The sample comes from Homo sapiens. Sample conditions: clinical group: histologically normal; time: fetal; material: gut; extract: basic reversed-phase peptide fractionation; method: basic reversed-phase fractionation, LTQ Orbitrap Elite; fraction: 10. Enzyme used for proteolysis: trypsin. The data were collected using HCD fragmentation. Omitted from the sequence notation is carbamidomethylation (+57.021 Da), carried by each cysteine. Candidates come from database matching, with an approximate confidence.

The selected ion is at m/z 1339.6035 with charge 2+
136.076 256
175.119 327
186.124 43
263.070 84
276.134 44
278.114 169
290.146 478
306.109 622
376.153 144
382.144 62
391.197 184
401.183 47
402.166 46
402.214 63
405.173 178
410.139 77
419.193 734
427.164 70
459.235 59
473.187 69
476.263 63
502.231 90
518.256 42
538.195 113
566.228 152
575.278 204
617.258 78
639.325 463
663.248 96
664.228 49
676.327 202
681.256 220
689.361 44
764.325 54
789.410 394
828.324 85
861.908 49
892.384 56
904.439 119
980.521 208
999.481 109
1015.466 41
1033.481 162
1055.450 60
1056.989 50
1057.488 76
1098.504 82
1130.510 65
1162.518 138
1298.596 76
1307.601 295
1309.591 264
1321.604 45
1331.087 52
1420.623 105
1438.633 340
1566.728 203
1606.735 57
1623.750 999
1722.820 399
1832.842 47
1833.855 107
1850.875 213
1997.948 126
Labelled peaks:
1623.750,y14
290.146,y2
1722.820,y15
789.410,y7
1438.633,y12
175.119,y1
1309.591,y11
136.076,immonium Y
681.256,b5
1850.875,y16
575.278,y5
1566.728,y13
676.327,y6
405.173,y3
1033.481,y9
566.228,b4
1162.518,y10
1997.948,y17
904.439,y8
999.481,y17 2+
1833.855,y16-NH3
1420.623,y12-H2O
663.248,b5-H2O
828.324,b6
1057.488,y18 2+ iso1
1055.450,b8
1606.735,y14-NH3
1331.087,precursor-NH3 2+
1056.989,y18 2+
861.908,y15 2+
664.228,b5-NH3
276.134,internal-FQ
186.124,internal-GK
518.256,y4
1015.466,y9-H2O
Candidate sequences:
  (carb)-N(deam)YIMDFQVGKEFEEDLTGIDDR | firm
Elemental formula: C116H172N28O43S; Calculated mass: 2677.1854 Da; Precursor mass error: +2.6 ppm; Explained intensity: 60%; Bonds covered: 18 of 21; Measured neutral mass: 2677.192 Da; Stretches of unproven order: N1-M4